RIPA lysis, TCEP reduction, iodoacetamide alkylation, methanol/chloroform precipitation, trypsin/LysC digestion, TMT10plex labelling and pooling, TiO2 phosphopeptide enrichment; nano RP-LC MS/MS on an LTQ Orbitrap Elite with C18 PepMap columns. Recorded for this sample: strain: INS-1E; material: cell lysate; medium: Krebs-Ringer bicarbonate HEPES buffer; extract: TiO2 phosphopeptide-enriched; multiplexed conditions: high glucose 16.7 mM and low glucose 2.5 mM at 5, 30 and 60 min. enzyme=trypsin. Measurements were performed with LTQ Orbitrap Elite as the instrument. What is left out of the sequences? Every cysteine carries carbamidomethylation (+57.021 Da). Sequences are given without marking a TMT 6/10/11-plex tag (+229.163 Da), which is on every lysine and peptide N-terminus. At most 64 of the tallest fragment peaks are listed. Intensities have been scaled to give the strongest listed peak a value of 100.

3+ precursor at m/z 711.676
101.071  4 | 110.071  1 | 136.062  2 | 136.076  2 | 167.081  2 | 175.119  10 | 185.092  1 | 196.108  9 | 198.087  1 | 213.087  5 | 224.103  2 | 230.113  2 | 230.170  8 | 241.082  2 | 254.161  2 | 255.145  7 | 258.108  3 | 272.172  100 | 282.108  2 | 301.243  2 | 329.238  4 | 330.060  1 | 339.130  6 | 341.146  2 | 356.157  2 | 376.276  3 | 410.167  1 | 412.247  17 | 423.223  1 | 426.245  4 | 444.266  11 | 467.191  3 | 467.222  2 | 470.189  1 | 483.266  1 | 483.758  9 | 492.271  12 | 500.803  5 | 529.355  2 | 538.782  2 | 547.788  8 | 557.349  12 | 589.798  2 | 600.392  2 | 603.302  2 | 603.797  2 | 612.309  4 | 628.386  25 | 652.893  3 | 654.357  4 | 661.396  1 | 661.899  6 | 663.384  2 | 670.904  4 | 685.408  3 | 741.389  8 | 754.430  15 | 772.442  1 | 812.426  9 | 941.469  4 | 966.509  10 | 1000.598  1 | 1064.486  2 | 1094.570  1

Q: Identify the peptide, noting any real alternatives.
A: VDLAGS[Phospho]PDQEASGLPDPR
ID confidence: near certain, 99%

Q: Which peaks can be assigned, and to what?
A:
175.12: y1
272.17: y2
654.36: y6
741.39: y7
812.43: y8
941.47: y9
329.24: b1
444.27: b2
557.35: b3
628.39: b4
685.41: b5
1064.49: b8
254.16: y2-H2O
255.15: y2-NH3
467.22: y4-NH3
754.43: b6-H3PO4
966.51: b8-H3PO4
1094.57: b9-H3PO4
301.24: a1
529.36: a3
600.39: a4
185.09: int. PD-CO
213.09: int. PD
230.11: int. QE-CO
258.11: int. QE
341.15: int. PDQ
423.22: int. LPDP
470.19: int. PDQE
101.07: immonium Q
230.17: intact tag

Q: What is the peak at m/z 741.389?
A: Assignment for m/z 741.389: y7, i.e. the last 7 residues (SGLPDPR), charge 1+.